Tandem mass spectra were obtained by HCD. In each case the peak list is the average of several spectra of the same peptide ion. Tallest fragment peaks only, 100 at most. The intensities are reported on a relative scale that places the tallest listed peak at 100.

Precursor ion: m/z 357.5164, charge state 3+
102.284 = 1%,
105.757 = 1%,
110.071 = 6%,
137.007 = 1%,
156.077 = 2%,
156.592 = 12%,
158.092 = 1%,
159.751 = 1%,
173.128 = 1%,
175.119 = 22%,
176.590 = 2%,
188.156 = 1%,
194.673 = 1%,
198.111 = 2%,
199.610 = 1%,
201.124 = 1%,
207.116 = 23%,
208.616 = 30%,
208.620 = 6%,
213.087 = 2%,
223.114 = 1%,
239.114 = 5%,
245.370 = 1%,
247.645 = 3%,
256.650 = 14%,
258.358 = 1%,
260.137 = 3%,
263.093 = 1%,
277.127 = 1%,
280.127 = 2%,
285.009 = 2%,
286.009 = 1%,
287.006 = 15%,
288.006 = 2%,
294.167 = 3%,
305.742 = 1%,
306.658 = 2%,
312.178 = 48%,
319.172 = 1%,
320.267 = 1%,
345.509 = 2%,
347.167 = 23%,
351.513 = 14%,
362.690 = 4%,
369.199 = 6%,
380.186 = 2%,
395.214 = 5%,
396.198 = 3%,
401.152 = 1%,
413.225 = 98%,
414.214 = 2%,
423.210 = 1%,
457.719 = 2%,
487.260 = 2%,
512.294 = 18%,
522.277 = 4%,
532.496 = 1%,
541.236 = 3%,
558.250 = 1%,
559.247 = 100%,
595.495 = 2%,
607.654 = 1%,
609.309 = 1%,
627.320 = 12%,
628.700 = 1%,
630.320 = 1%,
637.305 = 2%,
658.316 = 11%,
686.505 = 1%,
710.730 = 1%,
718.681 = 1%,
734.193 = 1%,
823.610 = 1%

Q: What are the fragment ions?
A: 110.071 [immonium H] | 156.592 [y2^2] | 158.092 [y1-NH3] | 173.128 [int. VT-CO] | 175.119 [y1] | 198.111 [y3-H2O^2] | 201.124 [int. VT] | 207.116 [y3^2] | 213.087 [int. PD] | 239.114 [int. TH] | 247.645 [y4-H2O^2] | 256.650 [y4^2] | 260.137 [b1] | 294.167 [y2-H2O] | 312.178 [y2] | 319.172 [a2] | 347.167 [b2] | 351.513 [parent-H2O^3] | 362.690 [y6^2] | 395.214 [y3-H2O] | 396.198 [y3-NH3] | 413.225 [y3] | 512.294 [y4] | 541.236 [b4-H2O] | 559.247 [b4] | 609.309 [y5-H2O] | 627.320 [y5] | 630.320 [a5] | 658.316 [b5]

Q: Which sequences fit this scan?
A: [iTRAQ4plex]-DSPDVTHR (confidence 99%)